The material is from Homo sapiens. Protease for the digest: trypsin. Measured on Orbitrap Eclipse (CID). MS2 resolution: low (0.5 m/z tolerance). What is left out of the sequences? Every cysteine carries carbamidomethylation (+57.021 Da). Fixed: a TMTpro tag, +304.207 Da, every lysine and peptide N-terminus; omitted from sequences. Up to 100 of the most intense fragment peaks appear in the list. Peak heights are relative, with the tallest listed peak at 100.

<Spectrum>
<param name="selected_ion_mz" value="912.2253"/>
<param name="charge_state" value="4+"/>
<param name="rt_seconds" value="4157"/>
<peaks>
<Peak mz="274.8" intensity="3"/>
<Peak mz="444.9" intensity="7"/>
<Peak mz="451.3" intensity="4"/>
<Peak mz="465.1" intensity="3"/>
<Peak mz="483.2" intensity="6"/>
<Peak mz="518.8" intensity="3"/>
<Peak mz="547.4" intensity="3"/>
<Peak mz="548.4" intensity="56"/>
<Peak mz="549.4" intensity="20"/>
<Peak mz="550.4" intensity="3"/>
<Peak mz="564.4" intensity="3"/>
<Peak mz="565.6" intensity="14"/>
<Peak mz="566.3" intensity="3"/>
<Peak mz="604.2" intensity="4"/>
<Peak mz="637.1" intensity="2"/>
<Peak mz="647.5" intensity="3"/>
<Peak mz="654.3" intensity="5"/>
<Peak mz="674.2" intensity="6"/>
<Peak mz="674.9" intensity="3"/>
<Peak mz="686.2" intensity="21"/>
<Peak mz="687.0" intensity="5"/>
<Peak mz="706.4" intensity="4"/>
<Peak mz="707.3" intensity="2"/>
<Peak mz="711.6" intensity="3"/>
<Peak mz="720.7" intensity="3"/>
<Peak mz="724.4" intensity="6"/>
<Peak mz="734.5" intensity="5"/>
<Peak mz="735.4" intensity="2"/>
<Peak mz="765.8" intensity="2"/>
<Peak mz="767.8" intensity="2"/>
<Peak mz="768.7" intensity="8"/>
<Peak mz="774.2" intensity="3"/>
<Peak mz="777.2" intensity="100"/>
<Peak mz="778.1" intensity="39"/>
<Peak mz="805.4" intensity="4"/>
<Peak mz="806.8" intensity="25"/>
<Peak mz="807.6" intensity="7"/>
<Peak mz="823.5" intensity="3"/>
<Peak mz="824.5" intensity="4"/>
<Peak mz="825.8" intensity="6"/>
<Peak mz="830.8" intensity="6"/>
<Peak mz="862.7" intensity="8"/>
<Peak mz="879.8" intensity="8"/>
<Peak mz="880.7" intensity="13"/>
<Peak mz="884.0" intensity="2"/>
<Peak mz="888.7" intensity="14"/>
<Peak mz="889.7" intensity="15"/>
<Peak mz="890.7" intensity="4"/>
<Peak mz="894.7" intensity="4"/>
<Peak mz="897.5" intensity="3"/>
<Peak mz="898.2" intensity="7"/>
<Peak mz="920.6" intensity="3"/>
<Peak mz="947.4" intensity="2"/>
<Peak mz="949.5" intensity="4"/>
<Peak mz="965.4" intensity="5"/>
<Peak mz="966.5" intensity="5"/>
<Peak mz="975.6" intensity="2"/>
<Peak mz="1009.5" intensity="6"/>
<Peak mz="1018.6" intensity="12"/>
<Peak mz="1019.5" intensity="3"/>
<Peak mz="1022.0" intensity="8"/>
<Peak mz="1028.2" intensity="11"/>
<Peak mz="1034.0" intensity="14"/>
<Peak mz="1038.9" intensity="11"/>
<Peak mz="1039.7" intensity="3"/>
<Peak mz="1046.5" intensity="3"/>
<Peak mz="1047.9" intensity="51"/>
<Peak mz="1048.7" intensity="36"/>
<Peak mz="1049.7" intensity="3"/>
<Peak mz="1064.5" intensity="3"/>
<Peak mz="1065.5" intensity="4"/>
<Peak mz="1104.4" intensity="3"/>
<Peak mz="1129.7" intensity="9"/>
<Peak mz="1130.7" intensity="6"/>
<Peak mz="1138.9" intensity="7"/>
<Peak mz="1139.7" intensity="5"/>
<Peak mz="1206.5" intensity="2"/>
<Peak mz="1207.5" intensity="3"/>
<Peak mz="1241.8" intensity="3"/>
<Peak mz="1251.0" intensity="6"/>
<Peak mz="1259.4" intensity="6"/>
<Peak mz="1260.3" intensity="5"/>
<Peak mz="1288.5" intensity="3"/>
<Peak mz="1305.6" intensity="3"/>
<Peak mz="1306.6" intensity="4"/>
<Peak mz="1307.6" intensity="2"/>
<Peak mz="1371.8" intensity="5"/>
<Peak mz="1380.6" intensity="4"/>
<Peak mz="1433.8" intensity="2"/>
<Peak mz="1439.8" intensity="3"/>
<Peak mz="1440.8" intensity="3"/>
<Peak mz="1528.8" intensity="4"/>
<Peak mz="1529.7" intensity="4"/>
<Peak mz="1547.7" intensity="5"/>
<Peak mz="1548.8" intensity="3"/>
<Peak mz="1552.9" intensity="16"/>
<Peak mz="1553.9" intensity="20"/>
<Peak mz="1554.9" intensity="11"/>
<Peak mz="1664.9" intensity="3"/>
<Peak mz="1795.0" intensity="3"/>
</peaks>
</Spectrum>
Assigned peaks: 451.3 y1, 548.4 y2, 549.4 y2 isotope, 565.6 y9++, 647.5 y3, 686.2 y12++, 777.2 b12++, 806.8 y15++, 888.7 y6, 949.5 b6, 975.6 y7, 1038.9 y21-H2O++ or y21-NH3++, 1047.9 y21++, 1129.7 y9, 1130.7 y9 isotope, 1440.8 y13-NH3, 1552.9 b12, 1553.9 b12 isotope
Assignment: TNLTSQSSTTNLPGSPGSPGSPGSPGSPGSVPK
Estimated confidence: 0.90
Modified residues: only the fixed ones | Molecular formula: C142[13C]14H255N39[15N]4O56 | Monoisotopic mass: 3644.8779 Da | Precursor mass error: -1.6 ppm | Intensity explained: 46% | Bonds covered: 10 of 32 | Protein: Serine/threonine-protein phosphatase 4 regulatory subunit 3A (PPP4R3A, Q6IN85) | Species: Homo sapiens | Observed mass: 3644.872 Da